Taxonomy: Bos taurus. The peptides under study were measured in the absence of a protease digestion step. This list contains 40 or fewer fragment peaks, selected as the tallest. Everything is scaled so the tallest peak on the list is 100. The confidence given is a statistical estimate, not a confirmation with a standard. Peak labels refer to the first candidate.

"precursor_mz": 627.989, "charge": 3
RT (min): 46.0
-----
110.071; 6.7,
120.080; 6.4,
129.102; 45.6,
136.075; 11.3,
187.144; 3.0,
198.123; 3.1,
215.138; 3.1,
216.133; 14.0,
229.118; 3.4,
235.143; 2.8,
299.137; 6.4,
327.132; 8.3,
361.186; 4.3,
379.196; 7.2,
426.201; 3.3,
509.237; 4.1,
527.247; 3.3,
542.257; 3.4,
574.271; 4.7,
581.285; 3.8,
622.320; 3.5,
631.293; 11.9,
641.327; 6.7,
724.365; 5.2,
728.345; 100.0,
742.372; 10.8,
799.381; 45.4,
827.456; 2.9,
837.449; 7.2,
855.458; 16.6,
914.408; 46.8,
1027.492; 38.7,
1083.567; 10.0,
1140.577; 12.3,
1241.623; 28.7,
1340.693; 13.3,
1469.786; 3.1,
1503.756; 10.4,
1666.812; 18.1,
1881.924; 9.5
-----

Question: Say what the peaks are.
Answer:
- immonium H, 110.07
- immonium F, 120.08
- immonium Y, 136.08
- int(TI-28), 187.14
- b2-18, 198.12
- int(TI), 215.14
- b2, 216.13
- int(ID), 229.12
- int(YY-28), 299.14
- int(YY), 327.13
- b3-18, 361.19
- b3, 379.20
- int(YYV), 426.20
- int(YYVT), 527.25
- b4, 542.26
- y4, 574.27
- y5, 631.29
- b5, 641.33
- b6-18, 724.37
- y6, 728.35
- b6, 742.37
- y7, 799.38
- b7-18, 837.45
- b7, 855.46
- y8, 914.41
- y9, 1027.49
- b9, 1083.57
- y10, 1140.58
- y11, 1241.62
- y12, 1340.69
- y13, 1503.76
- y14, 1666.81

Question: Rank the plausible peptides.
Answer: SKYYVTIIDAPGHRDF (confidence 0.99)

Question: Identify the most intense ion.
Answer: m/z 728.345: y6, the last 6 residues (PGHRDF), charge 1+.

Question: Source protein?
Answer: Elongation factor 1-alpha 1 (EEF1A1, P68103), residues 83 to 98 (not unique: other genes encoding it, 5).